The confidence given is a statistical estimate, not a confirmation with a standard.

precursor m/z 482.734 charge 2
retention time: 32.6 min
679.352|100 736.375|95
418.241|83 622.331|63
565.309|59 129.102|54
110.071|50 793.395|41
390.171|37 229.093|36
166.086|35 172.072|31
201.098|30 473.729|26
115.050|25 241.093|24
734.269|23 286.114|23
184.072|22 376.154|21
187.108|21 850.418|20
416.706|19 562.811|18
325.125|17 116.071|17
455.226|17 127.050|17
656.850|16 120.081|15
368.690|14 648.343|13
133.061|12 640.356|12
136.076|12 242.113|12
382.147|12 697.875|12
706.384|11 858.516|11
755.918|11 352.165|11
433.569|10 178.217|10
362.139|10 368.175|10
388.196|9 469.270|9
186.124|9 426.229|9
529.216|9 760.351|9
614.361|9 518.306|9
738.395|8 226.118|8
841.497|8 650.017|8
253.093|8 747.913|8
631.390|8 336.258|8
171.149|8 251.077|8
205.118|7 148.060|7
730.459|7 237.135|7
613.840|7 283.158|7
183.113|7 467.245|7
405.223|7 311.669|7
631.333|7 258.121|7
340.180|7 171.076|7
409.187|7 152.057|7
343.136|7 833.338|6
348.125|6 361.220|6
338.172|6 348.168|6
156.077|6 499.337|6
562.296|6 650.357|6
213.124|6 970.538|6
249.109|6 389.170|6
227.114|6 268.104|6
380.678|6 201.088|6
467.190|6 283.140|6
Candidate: GGGGGGGFGRVS - 99%
Modifications: none | Formula: C39H61N15O14 | Matched intensity: 50% | Bond coverage: 9 of 11 | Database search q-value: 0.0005 | Protein match: Keratin, type II cytoskeletal 5 (KRT5, P13647) | Protein positions: 39-50
Assignments: b2 = 115.05, imm F = 120.08, b3 = 172.07, y2-18 = 187.11, a4 = 201.10, y2 = 205.12, b4 = 229.09, a5 = 258.12, b5-18 = 268.10, b5 = 286.11, y6^2 = 311.67, b6-18 = 325.13, y7^2 = 340.18, b6 = 343.14, y3 = 361.22, y8^2 = 368.69, b10^2 = 380.68, b7-18 = 382.15, y9-18^2 = 388.20, y10-18^2 = 416.71, y4 = 418.24, precursor-18^2 = 473.73, b8-18 = 529.22, y5 = 565.31, y6 = 622.33, y7 = 679.35, y8 = 736.38, b10 = 760.35, y9 = 793.40, y10 = 850.42

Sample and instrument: Sample species: Homo sapiens. Experimental condition: extract: HLA-I bound peptides (immunoprecipitation). Enzyme: none (no digestion step). These are HCD spectra acquired on Orbitrap Fusion Lumos.